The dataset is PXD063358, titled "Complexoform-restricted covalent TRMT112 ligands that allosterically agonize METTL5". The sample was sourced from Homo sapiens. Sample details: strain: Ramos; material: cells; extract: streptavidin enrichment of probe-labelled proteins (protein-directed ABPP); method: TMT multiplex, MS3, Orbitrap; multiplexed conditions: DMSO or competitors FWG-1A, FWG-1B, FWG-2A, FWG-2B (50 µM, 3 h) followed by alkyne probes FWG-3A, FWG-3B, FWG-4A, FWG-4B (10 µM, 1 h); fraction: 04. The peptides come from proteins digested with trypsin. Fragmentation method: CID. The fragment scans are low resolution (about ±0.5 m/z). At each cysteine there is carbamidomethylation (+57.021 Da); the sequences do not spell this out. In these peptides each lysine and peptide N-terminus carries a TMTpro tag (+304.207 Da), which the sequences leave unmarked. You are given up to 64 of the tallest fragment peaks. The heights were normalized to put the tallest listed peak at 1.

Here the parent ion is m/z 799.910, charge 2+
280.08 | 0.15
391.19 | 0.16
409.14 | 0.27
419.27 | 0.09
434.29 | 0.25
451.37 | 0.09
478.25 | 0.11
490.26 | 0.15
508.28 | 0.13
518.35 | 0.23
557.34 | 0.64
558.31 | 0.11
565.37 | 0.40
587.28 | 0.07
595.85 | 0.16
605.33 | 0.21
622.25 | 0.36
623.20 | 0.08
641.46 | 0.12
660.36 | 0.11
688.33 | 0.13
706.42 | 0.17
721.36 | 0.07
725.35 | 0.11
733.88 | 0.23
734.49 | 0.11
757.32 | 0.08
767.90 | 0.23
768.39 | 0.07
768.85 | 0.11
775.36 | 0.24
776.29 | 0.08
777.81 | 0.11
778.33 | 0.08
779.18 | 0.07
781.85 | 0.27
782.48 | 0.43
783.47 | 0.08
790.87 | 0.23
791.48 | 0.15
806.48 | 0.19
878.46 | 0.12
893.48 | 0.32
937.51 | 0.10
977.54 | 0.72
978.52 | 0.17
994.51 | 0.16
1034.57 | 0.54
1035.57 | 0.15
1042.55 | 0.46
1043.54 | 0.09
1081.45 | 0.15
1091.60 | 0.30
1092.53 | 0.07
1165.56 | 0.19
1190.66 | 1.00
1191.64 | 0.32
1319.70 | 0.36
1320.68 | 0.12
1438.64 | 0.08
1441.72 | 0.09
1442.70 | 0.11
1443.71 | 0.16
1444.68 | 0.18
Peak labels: 557.34 [y5], 937.51 [y9], 1034.57 [y10 +P], 1165.56 [y11 +M], 434.29 [b1 +E], 565.37 [b2 +M], 1042.55 [b7], 1319.70 [b10-18], 790.87 [precursor-18^2], 558.31 [y5 isotope], 1035.57 [y10 isotope], 1043.54 [b7 isotope], 1320.68 [b10-18 isotope]
Potential peptides:
#1 EMPPGPEPPTSR [good, 90%]
Molecular formula: C63[13C]7H112N16[15N]2O22S
Monoisotopic mass: 1597.8095 Da
Explained intensity: 28%
Bonds covered: 4 of 11
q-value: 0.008
Protein: Docking protein 3 (DOK3, Q7L591)
Species: Homo sapiens
Measured neutral mass: 1597.805 Da